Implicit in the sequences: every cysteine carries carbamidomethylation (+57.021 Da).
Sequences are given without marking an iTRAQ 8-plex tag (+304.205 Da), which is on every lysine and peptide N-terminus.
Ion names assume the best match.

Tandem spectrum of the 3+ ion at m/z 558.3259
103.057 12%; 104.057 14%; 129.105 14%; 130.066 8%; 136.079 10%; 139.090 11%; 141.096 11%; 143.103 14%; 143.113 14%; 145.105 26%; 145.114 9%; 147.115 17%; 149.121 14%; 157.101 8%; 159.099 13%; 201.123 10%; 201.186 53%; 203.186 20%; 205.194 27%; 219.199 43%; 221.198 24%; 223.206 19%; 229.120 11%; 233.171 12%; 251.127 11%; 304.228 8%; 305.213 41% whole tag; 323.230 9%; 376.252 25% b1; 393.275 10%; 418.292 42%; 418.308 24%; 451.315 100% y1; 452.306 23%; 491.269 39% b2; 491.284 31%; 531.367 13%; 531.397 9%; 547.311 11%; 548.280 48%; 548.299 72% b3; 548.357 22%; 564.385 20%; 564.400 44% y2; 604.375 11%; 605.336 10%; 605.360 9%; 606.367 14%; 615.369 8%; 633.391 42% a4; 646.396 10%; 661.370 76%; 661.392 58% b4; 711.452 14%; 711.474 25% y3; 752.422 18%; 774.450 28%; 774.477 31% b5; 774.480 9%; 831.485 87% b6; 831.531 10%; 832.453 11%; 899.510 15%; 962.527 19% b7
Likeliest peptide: ADGLLGMFLK
Reliability: high, 90%
Next best: n/a
Chemical formula: C63[13C]14H129N17[15N]2O19S
Share of listed intensity explained: 38%
Neutral mass: 1671.956 Da

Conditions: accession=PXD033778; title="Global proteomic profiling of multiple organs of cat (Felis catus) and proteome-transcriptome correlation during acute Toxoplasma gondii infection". The sample analysed here came from Felis catus. Experimental condition: time: 7 days post-infection. Peptides were generated by digestion with trypsin. The instrument in this experiment was TripleTOF 5600.